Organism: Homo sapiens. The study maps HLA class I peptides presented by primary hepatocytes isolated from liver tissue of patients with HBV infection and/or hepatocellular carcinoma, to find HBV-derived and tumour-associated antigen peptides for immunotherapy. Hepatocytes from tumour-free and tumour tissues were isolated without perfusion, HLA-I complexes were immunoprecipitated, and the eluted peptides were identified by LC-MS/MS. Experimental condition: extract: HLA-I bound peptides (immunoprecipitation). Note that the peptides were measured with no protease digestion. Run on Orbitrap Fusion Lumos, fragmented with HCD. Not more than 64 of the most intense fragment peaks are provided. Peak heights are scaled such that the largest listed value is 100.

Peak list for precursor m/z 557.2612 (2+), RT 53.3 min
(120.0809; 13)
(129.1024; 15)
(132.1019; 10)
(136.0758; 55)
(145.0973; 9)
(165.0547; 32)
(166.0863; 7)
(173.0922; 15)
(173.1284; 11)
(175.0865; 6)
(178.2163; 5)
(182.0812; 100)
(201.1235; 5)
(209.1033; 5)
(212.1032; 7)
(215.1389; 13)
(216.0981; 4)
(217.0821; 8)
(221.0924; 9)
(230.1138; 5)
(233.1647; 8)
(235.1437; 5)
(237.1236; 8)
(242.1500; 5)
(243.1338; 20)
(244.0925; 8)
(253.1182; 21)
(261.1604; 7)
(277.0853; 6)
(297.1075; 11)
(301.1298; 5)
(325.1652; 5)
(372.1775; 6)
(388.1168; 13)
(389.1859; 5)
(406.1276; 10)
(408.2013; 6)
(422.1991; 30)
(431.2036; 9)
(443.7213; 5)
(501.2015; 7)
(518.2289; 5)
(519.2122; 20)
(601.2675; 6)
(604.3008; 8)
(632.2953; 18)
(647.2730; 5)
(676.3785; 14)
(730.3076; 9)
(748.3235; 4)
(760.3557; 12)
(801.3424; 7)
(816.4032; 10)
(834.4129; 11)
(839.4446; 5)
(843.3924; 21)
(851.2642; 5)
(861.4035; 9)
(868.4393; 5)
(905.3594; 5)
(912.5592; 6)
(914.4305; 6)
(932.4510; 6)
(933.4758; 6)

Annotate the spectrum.
y1+ = 182.08, y2+ = 253.12, b2+ = 243.13, b3+ = 372.18, b4+ = 519.21, b5+ = 632.30, b6+ = 760.36, b7+ = 861.40, b4-H2O+ = 501.20, b7-H2O+ = 843.39, b8-CH4SO+ = 868.44, b8-H2O+ = 914.43, a2+ = 215.14, a5+ = 604.30, internal TA-CO = 145.10, internal TA = 173.09, internal QT-H2O = 212.10, internal QT = 230.11, internal LQ = 242.15, internal EM[Oxidation] = 277.09, internal EEM[Oxidation]-H2O = 388.12, internal M[Oxidation]LQ = 389.19, internal EEM[Oxidation] = 406.13, internal EM[Oxidation]LQ = 518.23, imm(Y) = 136.08

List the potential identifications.
1. IEEM[Oxidation]LQTAY	0.99

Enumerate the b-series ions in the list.
b2, b3, b4, b5, b6 and b7.

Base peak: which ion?
The peak at m/z 182.0812 is assigned to y1+, which represents the last residue (Y), charge 1+.